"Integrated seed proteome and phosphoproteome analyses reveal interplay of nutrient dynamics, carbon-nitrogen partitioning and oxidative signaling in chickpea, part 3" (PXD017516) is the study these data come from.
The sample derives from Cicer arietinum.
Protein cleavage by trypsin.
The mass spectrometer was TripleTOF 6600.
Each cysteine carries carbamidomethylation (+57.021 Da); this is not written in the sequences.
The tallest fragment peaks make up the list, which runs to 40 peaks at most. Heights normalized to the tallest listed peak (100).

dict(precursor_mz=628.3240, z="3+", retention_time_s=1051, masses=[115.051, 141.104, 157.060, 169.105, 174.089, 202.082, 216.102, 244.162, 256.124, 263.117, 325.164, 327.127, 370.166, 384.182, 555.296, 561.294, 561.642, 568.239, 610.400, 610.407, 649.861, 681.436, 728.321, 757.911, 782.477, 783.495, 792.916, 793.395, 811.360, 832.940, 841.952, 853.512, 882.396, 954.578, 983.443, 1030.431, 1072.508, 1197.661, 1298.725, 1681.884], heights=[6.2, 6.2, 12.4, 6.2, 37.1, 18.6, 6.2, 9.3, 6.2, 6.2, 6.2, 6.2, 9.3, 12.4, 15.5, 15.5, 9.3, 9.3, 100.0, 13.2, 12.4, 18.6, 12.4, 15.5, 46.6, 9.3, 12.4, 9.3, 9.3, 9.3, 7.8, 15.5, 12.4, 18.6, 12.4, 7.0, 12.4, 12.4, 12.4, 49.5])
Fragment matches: y2 at 244.16, y5 at 610.41, y6 at 681.44, y7 at 782.48, y8 at 853.51, y9 at 954.58, y11 at 1197.66, y12 at 1298.73, y12++ at 649.86, y15++ at 792.92, y16 at 1681.88, y16+++ at 561.29, b2 at 202.08, b4 at 370.17, b10 at 1030.43, y16-NH3++ at 832.94, b6-NH3 at 568.24, a2 at 174.09
Peptide call: NSPASQTNETATAPIRPK - confident, 99%
PTMs: none
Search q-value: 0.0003
Observed mass: 1881.950 Da
Residues the ladder does not order: N1-S2, S5-Q6, N8-E9, P14-R16, P17-K18